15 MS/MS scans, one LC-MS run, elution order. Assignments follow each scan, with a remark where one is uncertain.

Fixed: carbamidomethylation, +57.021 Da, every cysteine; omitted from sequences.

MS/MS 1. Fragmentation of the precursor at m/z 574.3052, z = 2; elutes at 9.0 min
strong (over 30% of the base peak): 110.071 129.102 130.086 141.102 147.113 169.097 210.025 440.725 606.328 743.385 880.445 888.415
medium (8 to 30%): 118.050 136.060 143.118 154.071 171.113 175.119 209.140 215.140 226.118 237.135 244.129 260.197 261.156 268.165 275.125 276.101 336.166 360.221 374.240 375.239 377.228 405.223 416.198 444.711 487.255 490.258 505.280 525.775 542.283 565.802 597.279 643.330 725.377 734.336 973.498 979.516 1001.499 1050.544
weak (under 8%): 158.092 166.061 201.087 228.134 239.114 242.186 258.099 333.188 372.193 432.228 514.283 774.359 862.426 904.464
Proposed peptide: PAVHHTMGGIK
Confidence: very high, 99%
Not ruled out: none found
Calculated mass: 1146.5968 Da; Cleavages seen: 10 of 10; Peptide ends: one end was not made by the enzyme
Ion assignments: 110.071 is H immonium, 129.102 is y1-H2O, 130.086 is y1-NH3, 141.102 is a2, 143.118 is int. AV-CO, 147.113 is y1, 169.097 is b2, 171.113 is int. AV, 209.140 is int. VH-CO, 228.134 is int. GGI, 237.135 is int. VH, 239.114 is int. HT, 242.186 is y2-H2O, 260.197 is y2, 268.165 is b3, 275.125 is int. HH, 372.193 is y7++, 374.240 is y4, 377.228 is a4, 405.223 is b4, 416.198 is b8++, 440.725 is y8++, 444.711 is b9++, 490.258 is y9++, 505.280 is y5, 525.775 is y10++, 542.283 is b5, 606.328 is y6, 643.330 is b6, 725.377 is y7-H2O, 743.385 is y7, 862.426 is y8-H2O, 880.445 is y8, 888.415 is b9, 973.498 is a10, 979.516 is y9, 1001.499 is b10, 1050.544 is y10

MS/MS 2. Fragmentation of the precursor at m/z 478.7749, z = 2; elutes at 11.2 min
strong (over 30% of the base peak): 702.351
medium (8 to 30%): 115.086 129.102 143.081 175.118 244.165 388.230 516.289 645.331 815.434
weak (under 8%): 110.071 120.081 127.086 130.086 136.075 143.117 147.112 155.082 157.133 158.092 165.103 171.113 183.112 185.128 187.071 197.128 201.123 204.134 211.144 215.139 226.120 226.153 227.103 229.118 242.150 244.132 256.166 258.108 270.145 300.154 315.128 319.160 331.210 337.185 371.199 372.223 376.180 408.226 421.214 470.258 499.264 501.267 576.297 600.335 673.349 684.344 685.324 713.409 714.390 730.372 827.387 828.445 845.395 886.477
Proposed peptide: KDLVEGAPK
Confidence: high, 90%
Not ruled out: none found
Calculated mass: 955.5338 Da; Cleavages seen: 7 of 8; Peptide ends: one end was not made by the enzyme
Ion assignments: 129.102 is y1-H2O, 130.086 is y1-NH3, 147.112 is y1, 226.120 is b2-H2O, 226.153 is y2-H2O, 227.103 is b2-NH3, 244.132 is b2, 244.165 is y2, 372.223 is y4, 470.258 is p-NH3++, 501.267 is y5, 600.335 is y6, 713.409 is y7, 828.445 is y8

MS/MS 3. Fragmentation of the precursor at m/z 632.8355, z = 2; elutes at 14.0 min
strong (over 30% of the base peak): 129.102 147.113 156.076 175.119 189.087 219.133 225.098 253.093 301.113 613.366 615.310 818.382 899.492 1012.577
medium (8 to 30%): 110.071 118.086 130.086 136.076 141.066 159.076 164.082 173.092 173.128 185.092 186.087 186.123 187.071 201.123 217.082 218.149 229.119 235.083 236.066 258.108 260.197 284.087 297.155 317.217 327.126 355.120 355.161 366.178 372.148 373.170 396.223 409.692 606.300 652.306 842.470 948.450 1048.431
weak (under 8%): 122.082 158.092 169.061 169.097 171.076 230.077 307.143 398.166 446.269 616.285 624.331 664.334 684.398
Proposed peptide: N[+0.9840]HLGGTAPAQVAK
Confidence: very high, 98%
Not ruled out: none found
Calculated mass: 1263.6571 Da; Cleavages seen: 8 of 12
Ion assignments: 110.071 is H immonium, 129.102 is y1-H2O, 130.086 is y1-NH3, 141.066 is int. GT-H2O, 147.113 is y1, 159.076 is int. GT, 169.097 is int. AP, 173.092 is int. TA, 201.123 is y2-NH3, 218.149 is y2, 225.098 is a2, 235.083 is b2-H2O, 236.066 is b2-NH3, 253.093 is b2, 297.155 is int. PAQ, 317.217 is y3, 366.178 is b3, 396.223 is int. PAQV, 613.366 is y6, 652.306 is b7, 684.398 is y7, 842.470 is y9, 899.492 is y10, 948.450 is b10, 1012.577 is y11

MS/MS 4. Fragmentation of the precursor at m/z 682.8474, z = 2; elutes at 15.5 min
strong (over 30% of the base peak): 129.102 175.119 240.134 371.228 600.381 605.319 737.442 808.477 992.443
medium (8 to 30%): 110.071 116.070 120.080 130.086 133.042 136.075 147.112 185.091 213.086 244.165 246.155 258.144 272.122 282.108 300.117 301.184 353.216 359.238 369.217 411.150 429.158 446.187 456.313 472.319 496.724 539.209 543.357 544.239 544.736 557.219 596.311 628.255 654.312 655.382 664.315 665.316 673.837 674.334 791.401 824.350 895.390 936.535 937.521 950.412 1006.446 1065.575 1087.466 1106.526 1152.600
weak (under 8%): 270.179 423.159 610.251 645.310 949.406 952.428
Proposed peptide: EKIPACVSSSER via the M+2 peak
Confidence: high, 90%
Not ruled out: none found
Calculated mass: 1361.6609 Da; Cleavages seen: 6 of 11
Ion assignments: 133.042 is C(cam) immonium, 175.119 is y1, 240.134 is b2-H2O, 258.144 is b2, 353.216 is b3-H2O, 371.228 is b3, 496.724 is y9++, 664.315 is y6, 665.316 is y6 M+1, 824.350 is y7, 895.390 is y8, 992.443 is y9

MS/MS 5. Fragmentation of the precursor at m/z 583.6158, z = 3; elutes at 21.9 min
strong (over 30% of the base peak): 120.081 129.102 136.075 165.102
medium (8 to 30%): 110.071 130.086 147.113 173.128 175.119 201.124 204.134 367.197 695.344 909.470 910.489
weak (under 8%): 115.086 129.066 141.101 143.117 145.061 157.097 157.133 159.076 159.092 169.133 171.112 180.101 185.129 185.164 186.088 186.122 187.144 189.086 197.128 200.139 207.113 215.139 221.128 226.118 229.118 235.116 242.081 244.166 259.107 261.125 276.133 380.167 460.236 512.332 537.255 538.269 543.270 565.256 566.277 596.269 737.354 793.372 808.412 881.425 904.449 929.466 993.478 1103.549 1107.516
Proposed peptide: FQGGANAGHTIVNN[+0.9840]YGK
Confidence: moderate, 65%
Not ruled out: FQGGANAGHTIVN[+0.9840]NYGK - very low, 30%
Ion assignments (top candidate): 110.071 is H immonium, 120.081 is F immonium, 129.066 is int. GA, 129.102 is y1-H2O, 130.086 is y1-NH3, 136.075 is Y immonium, 147.113 is y1, 186.088 is int. QG, 186.122 is y2-H2O, 187.144 is int. TI-CO, 197.128 is int. TI-H2O, 204.134 is y2, 215.139 is int. TI, 259.107 is b2-NH3, 276.133 is b2, 367.197 is y3, 380.167 is int. NAGH, 543.270 is y10-H2O++, 596.269 is y5, 695.344 is y6, 737.354 is y15++, 808.412 is y7, 909.470 is y8, 1103.549 is y10

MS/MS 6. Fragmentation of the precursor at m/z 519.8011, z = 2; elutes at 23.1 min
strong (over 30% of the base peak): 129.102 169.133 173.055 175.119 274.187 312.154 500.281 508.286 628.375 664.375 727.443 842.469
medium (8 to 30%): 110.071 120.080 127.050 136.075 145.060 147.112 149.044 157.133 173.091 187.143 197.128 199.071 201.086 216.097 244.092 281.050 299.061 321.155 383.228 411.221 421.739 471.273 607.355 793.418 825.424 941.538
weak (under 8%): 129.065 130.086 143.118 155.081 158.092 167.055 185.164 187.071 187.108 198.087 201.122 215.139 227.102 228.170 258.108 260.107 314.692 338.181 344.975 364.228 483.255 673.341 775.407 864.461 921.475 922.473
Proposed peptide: PVDVKPEVR
Confidence: very high, 99%
Not ruled out: none found
Calculated mass: 1037.5869 Da; Cleavages seen: 7 of 8; Peptide ends: one end was not made by the enzyme
Ion assignments: 158.092 is y1-NH3, 169.133 is a2, 175.119 is y1, 197.128 is b2, 227.102 is int. PE, 228.170 is int. VK, 274.187 is y2, 312.154 is b3, 314.692 is y5++, 364.228 is y6++, 383.228 is a4, 411.221 is b4, 421.739 is y7++, 471.273 is y8++, 483.255 is y4-NH3, 500.281 is y4, 628.375 is y5, 727.443 is y6, 842.469 is y7, 941.538 is y8

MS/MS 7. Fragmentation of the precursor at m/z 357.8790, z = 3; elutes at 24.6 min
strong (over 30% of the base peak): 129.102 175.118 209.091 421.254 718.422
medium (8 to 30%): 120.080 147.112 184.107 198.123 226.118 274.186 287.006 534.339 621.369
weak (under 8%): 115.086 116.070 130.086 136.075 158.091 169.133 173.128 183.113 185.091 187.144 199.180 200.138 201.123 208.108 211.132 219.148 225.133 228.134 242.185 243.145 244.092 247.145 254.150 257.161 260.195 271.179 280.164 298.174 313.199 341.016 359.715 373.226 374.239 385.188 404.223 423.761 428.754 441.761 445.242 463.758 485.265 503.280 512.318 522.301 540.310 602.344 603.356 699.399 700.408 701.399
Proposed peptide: LKMPVENLK
Confidence: high, 90%
Not ruled out: none found
Calculated mass: 1070.6158 Da; Cleavages seen: 7 of 8
Ion assignments: 129.102 is y1-H2O, 130.086 is y1-NH3, 147.112 is y1, 242.185 is b2, 260.195 is y2, 373.226 is b3, 374.239 is y3, 485.265 is y4-H2O, 503.280 is y4, 602.344 is y5, 699.399 is y6

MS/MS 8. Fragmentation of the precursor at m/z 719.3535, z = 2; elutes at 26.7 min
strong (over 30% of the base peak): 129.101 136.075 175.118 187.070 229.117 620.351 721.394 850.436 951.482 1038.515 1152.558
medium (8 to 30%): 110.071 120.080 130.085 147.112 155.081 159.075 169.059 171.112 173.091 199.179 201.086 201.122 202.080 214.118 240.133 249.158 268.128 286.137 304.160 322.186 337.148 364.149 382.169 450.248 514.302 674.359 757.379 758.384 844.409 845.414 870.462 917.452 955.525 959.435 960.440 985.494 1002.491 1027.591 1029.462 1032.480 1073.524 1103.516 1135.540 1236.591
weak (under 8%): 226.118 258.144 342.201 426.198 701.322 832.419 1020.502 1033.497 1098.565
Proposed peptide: unidentified

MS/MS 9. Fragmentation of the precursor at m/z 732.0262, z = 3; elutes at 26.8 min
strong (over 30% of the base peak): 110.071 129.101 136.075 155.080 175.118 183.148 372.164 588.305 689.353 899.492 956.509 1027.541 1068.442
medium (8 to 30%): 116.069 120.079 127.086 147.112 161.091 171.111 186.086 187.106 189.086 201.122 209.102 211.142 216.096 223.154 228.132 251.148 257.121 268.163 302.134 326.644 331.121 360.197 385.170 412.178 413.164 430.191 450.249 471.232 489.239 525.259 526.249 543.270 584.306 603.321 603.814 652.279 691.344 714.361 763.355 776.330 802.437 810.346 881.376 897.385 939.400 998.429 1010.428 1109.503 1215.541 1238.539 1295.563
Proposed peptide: STDTAGKDYEVAGPITVENAR
Confidence: very high, 99%
Not ruled out: none found
Calculated mass: 2193.0550 Da; Cleavages seen: 13 of 20; Peptide ends: one end was not made by the enzyme
Ion assignments: 127.086 is int. GP-CO, 136.075 is Y immonium, 155.080 is int. GP, 161.091 is a2, 171.111 is int. VA, 175.118 is y1, 183.148 is int. PI-CO, 186.086 is int. NA, 189.086 is b2, 201.122 is int. TV, 211.142 is int. PI, 228.132 is int. VAG, 268.163 is int. GPI, 360.197 is y3, 450.249 is y8++, 471.232 is y4-H2O, 489.239 is y4, 588.305 is y5, 689.353 is y6, 776.330 is b8, 802.437 is y7, 899.492 is y8, 939.400 is b9, 956.509 is y9, 1027.541 is y10, 1068.442 is b10, 1238.539 is b12, 1295.563 is b13

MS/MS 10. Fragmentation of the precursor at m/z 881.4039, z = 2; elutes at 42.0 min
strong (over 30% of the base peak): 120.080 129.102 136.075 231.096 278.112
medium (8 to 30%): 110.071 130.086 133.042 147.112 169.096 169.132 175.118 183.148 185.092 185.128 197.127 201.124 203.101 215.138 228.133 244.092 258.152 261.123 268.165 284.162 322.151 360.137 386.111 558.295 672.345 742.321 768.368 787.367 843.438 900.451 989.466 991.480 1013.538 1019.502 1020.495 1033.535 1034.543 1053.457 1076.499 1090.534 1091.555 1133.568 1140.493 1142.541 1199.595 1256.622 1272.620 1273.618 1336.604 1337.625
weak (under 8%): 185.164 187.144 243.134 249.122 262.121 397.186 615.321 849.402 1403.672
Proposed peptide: GGYFPVSPVDSFADM[+15.9949]R via the M+1 peak
Confidence: moderate, 80%
Not ruled out: none found
Ion assignments: 120.080 is F immonium, 136.075 is Y immonium, 175.118 is y1, 258.152 is y2-CH4SO, 278.112 is b3, 284.162 is int. PVS, 322.151 is y2, 742.321 is y6, 787.367 is b8-H2O, 989.466 is y9-CH4SO, 991.480 is a10, 1019.502 is b10, 1053.457 is y9, 1076.499 is y10-CH4SO, 1140.493 is y10, 1272.620 is y12-CH4SO, 1273.618 is y12-CH4SO M+1, 1336.604 is y12

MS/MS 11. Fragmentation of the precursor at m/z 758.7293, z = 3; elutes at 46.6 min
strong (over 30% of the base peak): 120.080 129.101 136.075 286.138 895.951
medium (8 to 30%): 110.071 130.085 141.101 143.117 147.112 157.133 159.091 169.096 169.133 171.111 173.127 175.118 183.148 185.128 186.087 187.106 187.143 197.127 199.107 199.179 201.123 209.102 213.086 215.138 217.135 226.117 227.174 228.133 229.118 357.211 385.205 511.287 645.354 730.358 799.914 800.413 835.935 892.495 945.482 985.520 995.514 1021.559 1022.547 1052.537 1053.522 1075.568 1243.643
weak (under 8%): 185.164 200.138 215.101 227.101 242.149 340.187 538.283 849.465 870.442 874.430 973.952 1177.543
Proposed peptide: unidentified

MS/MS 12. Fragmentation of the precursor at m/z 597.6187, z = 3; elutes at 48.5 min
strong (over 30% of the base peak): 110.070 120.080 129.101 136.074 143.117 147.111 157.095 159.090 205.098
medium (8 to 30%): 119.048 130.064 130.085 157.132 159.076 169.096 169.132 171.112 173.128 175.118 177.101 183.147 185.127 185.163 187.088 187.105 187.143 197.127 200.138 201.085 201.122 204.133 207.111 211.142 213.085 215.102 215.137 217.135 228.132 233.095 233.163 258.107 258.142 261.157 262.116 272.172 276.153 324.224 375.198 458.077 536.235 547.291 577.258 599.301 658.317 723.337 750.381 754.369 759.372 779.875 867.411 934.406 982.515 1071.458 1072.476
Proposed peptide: not identified

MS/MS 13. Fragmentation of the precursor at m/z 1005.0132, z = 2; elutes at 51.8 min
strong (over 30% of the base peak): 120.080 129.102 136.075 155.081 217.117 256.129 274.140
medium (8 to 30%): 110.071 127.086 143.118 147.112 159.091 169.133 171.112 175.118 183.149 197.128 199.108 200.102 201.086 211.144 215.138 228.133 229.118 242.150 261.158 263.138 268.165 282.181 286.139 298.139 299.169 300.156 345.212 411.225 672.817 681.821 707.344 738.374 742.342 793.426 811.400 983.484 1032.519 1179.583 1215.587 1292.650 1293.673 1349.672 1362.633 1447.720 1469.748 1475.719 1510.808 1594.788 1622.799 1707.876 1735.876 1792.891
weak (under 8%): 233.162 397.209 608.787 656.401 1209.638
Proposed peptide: AGLSDPNRPYGSFLFLGPT
Confidence: high, 90%
Not ruled out: none found
Calculated mass: 2008.0054 Da; Cleavages seen: 8 of 18; Peptide ends: one end was not made by the enzyme
Ion assignments: 120.080 is F immonium, 127.086 is int. GP-CO, 136.075 is Y immonium, 143.118 is int. GL-CO, 155.081 is int. GP, 171.112 is int. GL, 199.108 is y2-H2O, 217.117 is y2, 233.162 is int. FL-CO, 242.150 is b3, 256.129 is y3-H2O, 261.158 is int. FL, 268.165 is int. LGP, 274.140 is y3, 672.817 is b13-H2O++, 681.821 is b13++, 738.374 is b14++, 811.400 is b8, 1215.587 is b12, 1362.633 is b13, 1447.720 is a14, 1475.719 is b14, 1594.788 is a15, 1622.799 is b15, 1707.876 is a16, 1735.876 is b16, 1792.891 is b17

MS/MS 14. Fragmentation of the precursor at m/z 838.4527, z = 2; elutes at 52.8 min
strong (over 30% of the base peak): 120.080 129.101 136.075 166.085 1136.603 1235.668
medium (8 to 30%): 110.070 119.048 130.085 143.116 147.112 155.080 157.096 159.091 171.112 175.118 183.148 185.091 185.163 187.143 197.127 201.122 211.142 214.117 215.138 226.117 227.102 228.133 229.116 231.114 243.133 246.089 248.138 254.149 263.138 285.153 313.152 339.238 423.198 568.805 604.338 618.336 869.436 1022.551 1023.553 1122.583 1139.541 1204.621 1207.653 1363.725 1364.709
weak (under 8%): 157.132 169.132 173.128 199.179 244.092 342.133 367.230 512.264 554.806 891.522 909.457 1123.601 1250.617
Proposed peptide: LPGVKPEGLMGGVQFF
Confidence: very high, 99%
Not ruled out: none found
Calculated mass: 1674.8803 Da; Cleavages seen: 8 of 15; Peptide ends: one end was not made by the enzyme
Ion assignments: 120.080 is F immonium, 166.085 is y1, 183.148 is a2, 211.142 is b2, 214.117 is int. GGV, 246.089 is int. MGG, 254.149 is int. PGV, 285.153 is int. GVQ, 313.152 is y2, 339.238 is a4, 367.230 is b4, 423.198 is y3-H2O, 568.805 is b12++, 618.336 is b13++, 891.522 is b9, 1022.551 is b10, 1023.553 is b10 M+1, 1136.603 is b12, 1235.668 is b13, 1363.725 is b14

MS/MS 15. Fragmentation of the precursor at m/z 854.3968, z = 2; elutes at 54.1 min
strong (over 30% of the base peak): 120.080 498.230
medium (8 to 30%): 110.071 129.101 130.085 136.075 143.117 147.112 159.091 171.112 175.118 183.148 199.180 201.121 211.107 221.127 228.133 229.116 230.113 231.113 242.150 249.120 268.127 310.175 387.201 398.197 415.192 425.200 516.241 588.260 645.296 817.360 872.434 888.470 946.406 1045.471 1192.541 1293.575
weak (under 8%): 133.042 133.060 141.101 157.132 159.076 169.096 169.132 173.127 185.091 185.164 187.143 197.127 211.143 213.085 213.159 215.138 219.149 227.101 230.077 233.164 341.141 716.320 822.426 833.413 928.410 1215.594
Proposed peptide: IN[-17.0265]GFTFVETQYDYK
Confidence: moderate, 65%
Not ruled out: none found
Ion assignments: 120.080 is F immonium, 129.101 is y1-H2O, 130.085 is y1-NH3, 136.075 is Y immonium, 147.112 is y1, 201.121 is int. VE-CO, 211.107 is b2, 221.127 is int. FT-CO, 229.116 is int. VE, 230.113 is int. TQ, 249.120 is int. FT, 268.127 is b3, 310.175 is y2, 387.201 is a4, 415.192 is b4, 425.200 is y3, 498.230 is b5-H2O, 516.241 is b5, 588.260 is y4, 645.296 is b6-H2O, 716.320 is y5, 817.360 is y6, 928.410 is y7-H2O, 946.406 is y7, 1045.471 is y8, 1192.541 is y9, 1293.575 is y10

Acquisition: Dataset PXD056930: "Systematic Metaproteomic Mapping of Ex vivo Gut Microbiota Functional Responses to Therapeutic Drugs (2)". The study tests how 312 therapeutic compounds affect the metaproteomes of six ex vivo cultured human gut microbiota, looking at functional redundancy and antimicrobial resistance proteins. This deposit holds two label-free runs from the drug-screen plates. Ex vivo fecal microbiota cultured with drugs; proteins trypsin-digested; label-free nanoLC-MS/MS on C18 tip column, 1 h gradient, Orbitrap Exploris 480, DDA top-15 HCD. Conditions of this sample: organism: human gut metagenome; material: feces (ex vivo cultured gut microbiota). The protein sample was treated with trypsin for digestion. Run on Orbitrap Exploris 480, fragmented with HCD.